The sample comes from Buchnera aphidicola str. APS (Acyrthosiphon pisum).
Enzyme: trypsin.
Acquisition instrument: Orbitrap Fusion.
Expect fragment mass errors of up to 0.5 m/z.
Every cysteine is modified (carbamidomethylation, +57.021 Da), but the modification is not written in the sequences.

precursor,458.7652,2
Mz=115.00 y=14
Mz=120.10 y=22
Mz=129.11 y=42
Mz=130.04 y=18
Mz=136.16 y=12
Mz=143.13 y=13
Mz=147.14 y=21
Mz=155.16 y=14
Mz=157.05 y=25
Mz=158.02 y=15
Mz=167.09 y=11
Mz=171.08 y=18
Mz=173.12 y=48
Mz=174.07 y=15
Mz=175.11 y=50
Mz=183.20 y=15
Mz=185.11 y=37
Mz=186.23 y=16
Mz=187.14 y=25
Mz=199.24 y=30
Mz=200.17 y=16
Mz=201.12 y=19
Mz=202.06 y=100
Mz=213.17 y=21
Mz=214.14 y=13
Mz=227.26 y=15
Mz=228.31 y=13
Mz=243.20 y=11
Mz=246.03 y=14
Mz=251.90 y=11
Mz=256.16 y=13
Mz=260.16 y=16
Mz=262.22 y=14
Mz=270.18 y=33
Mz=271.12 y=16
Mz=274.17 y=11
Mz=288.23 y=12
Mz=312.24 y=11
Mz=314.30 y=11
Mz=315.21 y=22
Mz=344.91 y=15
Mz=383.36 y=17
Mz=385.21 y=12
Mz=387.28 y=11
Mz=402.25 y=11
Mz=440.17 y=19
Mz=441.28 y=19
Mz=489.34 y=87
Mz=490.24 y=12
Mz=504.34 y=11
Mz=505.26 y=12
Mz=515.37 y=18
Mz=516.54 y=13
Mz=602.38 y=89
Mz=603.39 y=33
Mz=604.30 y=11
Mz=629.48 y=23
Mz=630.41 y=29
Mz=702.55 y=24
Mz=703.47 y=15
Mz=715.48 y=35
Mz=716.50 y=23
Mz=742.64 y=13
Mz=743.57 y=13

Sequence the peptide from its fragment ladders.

The precursor m/z of 458.7652 at charge 2+ translates to a neutral mass of 915.516 Da.

From the C-terminus, the y series, with water plus one proton (19.018) as its origin:
y1 175.11: +156.09 = R
y2 288.23: +113.12 = L/I
y3 402.25: +114.02 = N
y4 489.34: +87.09 = S
y5 602.38: +113.04 = L/I
y6 715.48: +113.10 = L/I
What remains between the final y ion and the whole peptide (MH+)? 201.04 = a gap that could be N + S

b ions read from the N-terminal end; the starting point is a proton (1.007):
b2 202.06: +201.05 = a gap that could be N + S
b3 315.21: +113.15 = L/I
b5 515.37: +200.16 = a gap that could be A + E, or L/I + S, or T + V
From the final b ion to the whole peptide (MH+ minus water): 383.14 = residues left unassigned

Reading, N- to C-terminus: <201.05>LLSNLR (unresolved stretches are given as masses). Read L as L or I.

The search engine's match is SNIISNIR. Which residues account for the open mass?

201.05 = SN (calculated 201.075)
Peptide mass: 915.514 Da (calculated).

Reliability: secure
What each peak is:
- 175.11: y(1)
- 185.11: b(2)-NH3
- 202.06: b(2)
- 270.18: y(2)-H2O
- 288.23: y(2)
- 315.21: b(3)
- 385.21: y(3)-NH3
- 402.25: y(3)
- 489.34: y(4)
- 490.24: y(4) iso1
- 515.37: b(5)
- 602.38: y(5)
- 603.39: y(5) iso1
- 715.48: y(6)